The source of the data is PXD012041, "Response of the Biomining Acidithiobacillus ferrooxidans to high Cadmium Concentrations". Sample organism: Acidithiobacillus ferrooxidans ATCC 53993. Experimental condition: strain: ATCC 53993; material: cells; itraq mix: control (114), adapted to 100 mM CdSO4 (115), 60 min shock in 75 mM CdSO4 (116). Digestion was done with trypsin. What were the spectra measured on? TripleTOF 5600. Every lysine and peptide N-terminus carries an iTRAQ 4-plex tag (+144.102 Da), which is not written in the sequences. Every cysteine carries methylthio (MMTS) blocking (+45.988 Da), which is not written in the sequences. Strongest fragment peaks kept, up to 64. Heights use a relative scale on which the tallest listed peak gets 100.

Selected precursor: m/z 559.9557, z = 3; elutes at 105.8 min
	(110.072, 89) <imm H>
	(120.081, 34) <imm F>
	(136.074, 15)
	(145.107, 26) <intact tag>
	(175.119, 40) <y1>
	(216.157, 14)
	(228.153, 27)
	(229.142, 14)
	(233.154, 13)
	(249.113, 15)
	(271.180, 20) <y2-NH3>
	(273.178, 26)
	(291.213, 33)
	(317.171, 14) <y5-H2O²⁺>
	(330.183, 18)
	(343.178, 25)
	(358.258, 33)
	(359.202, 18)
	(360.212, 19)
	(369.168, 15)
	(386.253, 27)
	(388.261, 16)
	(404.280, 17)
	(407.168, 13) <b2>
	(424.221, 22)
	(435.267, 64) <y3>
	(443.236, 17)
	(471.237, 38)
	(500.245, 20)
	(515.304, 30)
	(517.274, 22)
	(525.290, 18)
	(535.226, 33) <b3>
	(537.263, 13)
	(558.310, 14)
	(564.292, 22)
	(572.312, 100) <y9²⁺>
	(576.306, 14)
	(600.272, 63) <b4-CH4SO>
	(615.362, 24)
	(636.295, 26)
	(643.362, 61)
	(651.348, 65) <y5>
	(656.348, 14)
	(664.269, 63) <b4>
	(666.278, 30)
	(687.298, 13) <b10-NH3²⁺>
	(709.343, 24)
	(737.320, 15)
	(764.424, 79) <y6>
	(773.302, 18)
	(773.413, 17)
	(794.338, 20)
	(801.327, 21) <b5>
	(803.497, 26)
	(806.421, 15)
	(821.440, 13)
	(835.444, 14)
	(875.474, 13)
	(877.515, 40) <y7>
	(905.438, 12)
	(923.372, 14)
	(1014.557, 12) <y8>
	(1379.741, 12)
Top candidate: M[+15.9949]DQEHILTDFLR
ID confidence: 0.99
Runners-up: -
Monoisotopic mass: 1676.8314 Da | Error: +8.3 ppm | Cleavages seen: 8 of 11 | Source protein: DUF1641 domain-containing protein (DN052_09355, A0A2W1K283) | Organism: Acidithiobacillus ferrooxidans | Measured neutral mass: 1676.845 Da